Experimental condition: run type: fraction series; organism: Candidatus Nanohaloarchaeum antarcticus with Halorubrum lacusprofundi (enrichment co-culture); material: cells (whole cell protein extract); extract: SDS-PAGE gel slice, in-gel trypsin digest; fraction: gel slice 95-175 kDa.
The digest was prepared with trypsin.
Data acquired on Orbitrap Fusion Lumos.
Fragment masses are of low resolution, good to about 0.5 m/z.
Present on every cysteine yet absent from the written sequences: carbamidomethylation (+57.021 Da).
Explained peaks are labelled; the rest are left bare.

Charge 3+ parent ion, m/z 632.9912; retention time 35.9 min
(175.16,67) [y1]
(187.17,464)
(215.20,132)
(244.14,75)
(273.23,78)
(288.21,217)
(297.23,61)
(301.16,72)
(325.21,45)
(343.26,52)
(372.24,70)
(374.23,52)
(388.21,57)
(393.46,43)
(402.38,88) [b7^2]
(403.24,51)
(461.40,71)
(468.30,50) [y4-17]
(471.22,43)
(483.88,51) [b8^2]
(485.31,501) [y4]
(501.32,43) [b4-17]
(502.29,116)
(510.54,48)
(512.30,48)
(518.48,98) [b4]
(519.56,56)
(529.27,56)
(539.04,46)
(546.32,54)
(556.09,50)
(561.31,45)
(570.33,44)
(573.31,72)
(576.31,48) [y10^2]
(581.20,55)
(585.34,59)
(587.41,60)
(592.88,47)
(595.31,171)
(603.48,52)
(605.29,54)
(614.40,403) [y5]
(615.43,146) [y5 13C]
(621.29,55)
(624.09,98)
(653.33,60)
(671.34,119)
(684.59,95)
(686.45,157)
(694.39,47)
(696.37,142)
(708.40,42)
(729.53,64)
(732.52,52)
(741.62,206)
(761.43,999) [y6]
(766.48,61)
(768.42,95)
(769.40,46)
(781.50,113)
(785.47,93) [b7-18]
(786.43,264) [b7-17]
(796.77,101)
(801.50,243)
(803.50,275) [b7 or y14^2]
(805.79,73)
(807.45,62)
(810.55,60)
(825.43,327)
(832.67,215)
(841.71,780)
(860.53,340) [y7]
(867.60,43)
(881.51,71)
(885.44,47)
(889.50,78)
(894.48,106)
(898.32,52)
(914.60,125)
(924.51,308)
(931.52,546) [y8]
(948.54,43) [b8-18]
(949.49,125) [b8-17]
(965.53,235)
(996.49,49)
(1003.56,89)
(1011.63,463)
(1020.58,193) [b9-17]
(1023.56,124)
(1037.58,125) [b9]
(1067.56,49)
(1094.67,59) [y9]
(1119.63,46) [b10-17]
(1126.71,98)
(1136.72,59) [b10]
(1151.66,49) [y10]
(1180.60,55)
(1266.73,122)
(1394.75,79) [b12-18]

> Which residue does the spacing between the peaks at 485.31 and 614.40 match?
It works out to 129.09, which fits glutamate (E) (residue mass 129.04).

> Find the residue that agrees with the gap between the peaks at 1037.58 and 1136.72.
The step is 99.14; valine (V) has residue mass 99.07 and matches it.

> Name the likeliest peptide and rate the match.
QYLLNNGYAVFEPNVR [near certain, 99%]